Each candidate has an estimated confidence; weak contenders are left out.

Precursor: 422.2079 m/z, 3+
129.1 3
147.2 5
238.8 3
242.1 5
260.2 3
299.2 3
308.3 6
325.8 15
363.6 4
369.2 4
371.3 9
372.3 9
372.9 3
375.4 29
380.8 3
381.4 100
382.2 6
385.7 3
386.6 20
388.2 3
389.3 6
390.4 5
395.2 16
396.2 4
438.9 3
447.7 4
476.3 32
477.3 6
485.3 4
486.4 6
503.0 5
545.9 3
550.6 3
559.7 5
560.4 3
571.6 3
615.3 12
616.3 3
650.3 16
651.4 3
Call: KLEDEC(cam)TELK
Estimated confidence: 99%
Chemical formula: C52H89N13O21S; Calculated mass: 1263.6017 Da; Precursor mass error: +0.2 ppm; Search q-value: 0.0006; Protein: Myosin-7B (Myh7b, A2AQP0); Observed mass: 1263.602 Da; Order taken from the database: K1-E3, C6-T7
Fragment matches:
129.1 3 ?
147.2 5 y1
238.8 3 ?
242.1 5 ?
260.2 3 y2
299.2 3 ?
308.3 6 b5^2
325.8 15 y5^2
363.6 4 ?
369.2 4 ?
371.3 9 b3
372.3 9 ?
372.9 3 ?
375.4 29 ?
380.8 3 ?
381.4 100 y6-18^2
382.2 6 ?
385.7 3 ?
386.6 20 ?
388.2 3 ?
389.3 6 y3
390.4 5 ?
395.2 16 ?
396.2 4 ?
438.9 3 ?
447.7 4 y7^2
476.3 32 ?
477.3 6 ?
485.3 4 ?
486.4 6 b4
503.0 5 ?
545.9 3 ?
550.6 3 ?
559.7 5 ?
560.4 3 ?
571.6 3 ?
615.3 12 b5
616.3 3 b5 M+1
650.3 16 y5
651.4 3 y5 M+1

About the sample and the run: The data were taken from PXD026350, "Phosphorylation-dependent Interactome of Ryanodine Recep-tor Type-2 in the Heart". The sample is from Mus musculus. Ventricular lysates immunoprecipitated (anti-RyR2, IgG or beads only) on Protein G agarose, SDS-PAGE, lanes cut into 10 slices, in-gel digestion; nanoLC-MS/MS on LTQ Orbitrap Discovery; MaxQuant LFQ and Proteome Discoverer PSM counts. enzyme=trypsin. The measurements used LTQ Orbitrap Discovery as the mass spectrometer and CID for fragmentation. Fragment masses are of low resolution, good to about 0.5 m/z.